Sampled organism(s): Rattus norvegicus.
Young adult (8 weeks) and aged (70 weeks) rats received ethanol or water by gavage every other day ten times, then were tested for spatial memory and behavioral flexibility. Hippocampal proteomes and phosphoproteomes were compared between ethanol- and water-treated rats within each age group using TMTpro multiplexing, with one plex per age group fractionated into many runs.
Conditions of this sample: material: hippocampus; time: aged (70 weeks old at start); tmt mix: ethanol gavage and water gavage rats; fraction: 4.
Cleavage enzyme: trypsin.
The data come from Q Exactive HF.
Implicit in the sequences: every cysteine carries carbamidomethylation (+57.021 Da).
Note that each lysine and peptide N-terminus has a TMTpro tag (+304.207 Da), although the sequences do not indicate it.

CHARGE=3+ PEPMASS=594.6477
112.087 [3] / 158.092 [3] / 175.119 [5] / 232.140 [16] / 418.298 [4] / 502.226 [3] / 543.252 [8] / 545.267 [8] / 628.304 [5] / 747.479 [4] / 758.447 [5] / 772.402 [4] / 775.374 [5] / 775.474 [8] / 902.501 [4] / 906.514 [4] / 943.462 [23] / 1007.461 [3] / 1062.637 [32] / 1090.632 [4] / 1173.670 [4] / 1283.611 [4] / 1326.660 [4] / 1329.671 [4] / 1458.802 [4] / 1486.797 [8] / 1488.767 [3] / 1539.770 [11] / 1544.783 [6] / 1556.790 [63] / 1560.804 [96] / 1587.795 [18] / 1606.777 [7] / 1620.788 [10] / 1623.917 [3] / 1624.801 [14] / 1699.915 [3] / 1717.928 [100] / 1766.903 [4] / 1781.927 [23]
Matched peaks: 175.119 y(1) +R, 232.140 y(2) +G, 545.267 y(5) +PSE, 1007.461 y(9), 418.298 b(1) +L, 775.474 b(4) +SNR, 1090.632 b(7) +PAF, 158.092 y(1)-NH3, 628.304 y(6)-CH4SO, 775.374 y(7)-CH4SO, 943.462 y(9)-CH4SO, 758.447 b(4)-NH3, 1173.670 b(8)-CH4SO, 1486.797 b(11)-CH4SO, 747.479 a(4), 1062.637 a(7), 1781.927 precursor, 112.087 immonium R-NH3
Top candidate: LSNRPAFM(ox)PSEGR
Probability: 90%
Not ruled out: -
Chemical formula: C70[13C]7H125N21[15N]2O23S; Monoisotopic mass: 1780.9215 Da; Precursor mass error: -0.1 ppm; Matched intensity: 30%; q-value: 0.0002; Order not shown by the fragments: S2-R4, P5-F7, P9-E11